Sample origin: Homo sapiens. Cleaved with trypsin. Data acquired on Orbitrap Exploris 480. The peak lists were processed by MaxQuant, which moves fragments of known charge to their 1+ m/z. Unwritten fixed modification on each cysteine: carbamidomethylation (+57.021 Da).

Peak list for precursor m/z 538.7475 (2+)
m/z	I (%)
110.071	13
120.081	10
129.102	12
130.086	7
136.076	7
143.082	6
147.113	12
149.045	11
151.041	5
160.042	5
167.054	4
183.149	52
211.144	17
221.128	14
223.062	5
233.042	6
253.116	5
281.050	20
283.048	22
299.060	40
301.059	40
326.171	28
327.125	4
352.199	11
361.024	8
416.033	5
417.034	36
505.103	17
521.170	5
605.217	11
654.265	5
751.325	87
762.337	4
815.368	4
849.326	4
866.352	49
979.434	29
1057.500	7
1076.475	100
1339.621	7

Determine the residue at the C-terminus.
Lysine [K].

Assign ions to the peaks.
147.113 [y1], 751.325 [y6], 866.352 [y7], 979.434 [y8], 211.144 [b2], 326.171 [b3], 129.102 [y1-H2O], 130.086 [y1-NH3], 849.326 [y7-NH3], 183.149 [a2], 605.217 [internal-PDNYD], 136.076 [Y immonium]

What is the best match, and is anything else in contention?
1. PLDPDNYDK | 99%

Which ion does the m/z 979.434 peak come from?
At m/z 979.434: y8, corresponding to the last 8 residues (LDPDNYDK), charge 1+.